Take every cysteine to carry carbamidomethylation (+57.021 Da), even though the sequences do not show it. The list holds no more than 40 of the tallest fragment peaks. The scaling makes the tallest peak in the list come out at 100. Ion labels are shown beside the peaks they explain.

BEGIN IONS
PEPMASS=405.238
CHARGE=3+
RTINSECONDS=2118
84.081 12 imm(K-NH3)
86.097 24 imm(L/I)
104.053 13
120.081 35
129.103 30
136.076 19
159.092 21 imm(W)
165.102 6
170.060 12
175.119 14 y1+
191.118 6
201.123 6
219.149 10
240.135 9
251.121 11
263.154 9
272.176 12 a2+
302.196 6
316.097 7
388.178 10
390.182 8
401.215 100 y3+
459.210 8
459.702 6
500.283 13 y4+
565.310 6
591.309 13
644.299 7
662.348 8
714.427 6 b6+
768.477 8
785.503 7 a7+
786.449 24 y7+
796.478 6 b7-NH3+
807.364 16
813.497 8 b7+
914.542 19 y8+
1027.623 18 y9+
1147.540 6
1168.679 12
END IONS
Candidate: WLKSAKVPER (0.90)
PTMs: none | Molecular formula: C56H92N16O14 | Calculated mass: 1212.6979 Da | Bonds covered: 6 of 9 | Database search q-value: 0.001 | Protein: Nucleolar and coiled-body phosphoprotein 1 (NOLC1, Q14978) | Position in protein: 57-66 | Residues the ladder does not order: S4-K6, P8-E9

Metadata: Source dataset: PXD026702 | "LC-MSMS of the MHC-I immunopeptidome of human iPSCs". The sample comes from Homo sapiens. The sample: strain: Fibro-iPSC; material: cells; treatment: untreated; extract: MHC class I immunoprecipitation (W6/32). Protease treatment was omitted before the peptides were measured. Source instrument: Q Exactive HF.